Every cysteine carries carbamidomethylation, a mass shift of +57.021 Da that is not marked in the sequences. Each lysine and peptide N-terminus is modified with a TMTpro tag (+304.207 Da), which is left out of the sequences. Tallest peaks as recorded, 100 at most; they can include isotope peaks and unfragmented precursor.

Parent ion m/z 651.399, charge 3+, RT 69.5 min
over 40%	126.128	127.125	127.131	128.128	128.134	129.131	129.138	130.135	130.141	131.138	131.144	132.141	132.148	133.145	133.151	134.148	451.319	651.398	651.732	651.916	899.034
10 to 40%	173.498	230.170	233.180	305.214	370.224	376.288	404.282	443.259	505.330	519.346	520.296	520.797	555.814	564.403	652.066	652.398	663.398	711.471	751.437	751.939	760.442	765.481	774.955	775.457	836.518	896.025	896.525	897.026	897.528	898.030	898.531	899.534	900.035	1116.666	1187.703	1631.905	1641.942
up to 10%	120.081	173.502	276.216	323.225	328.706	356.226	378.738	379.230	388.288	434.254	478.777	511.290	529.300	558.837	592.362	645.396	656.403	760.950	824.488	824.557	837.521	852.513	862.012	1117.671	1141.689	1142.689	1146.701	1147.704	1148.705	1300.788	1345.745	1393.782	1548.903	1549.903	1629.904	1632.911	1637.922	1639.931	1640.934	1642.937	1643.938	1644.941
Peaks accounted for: 451.32 -> y1 +K | 564.40 -> y2 +I | 711.47 -> y3 +F | 824.56 -> y4 +L | 519.35 -> b2 +TL | 656.40 -> b3 +H | 328.71 -> b3^2 | 379.23 -> b4^2 +T | 443.26 -> b5^2 +Q | 478.78 -> b6^2 +A | 529.30 -> b7^2 +T | 751.44 -> b11^2 | 370.22 -> b4-H2O^2 | 434.25 -> b5-H2O^2 | 520.30 -> b7-H2O^2 | 555.81 -> b8-H2O^2 | 645.40 -> p-H2O^3 | 651.40 -> p^3 | 120.08 -> immonium F | 305.21 -> whole tag | 126.13 -> tag reporter | 127.13 -> tag reporter | 127.13 -> tag reporter | 128.13 -> tag reporter | 128.13 -> tag reporter | 129.13 -> tag reporter | 129.14 -> tag reporter | 130.14 -> tag reporter | 130.14 -> tag reporter | 131.14 -> tag reporter | 131.14 -> tag reporter | 132.14 -> tag reporter | 132.15 -> tag reporter | 133.15 -> tag reporter | 133.15 -> tag reporter | 134.15 -> tag reporter | 520.80 -> b7-H2O^2 M+1 | 651.73 -> p^3 M+1 | 652.07 -> p^3 M+2 | 652.40 -> p^3 M+3 | 751.94 -> b11^2 M+1
Interpretation: TLHTQATALFIK [0.99]
PTMs: only the fixed ones; Molecular formula: C78[13C]14H152N18[15N]4O23; Monoisotopic mass: 1951.1752 Da; Share of listed intensity explained: 70%; Bond coverage: 10 of 11; Protein match: Acyl-coenzyme A thioesterase THEM4 (Them4, Q566R0); Observed mass: 1951.175 Da; Residues the ladder does not order: T1-L2

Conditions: This sample is of Rattus norvegicus origin. Sample conditions: material: whole brain. Proteins were subjected to digestion with trypsin. Mass spectrometer: Orbitrap Fusion. Fragmentation method: HCD.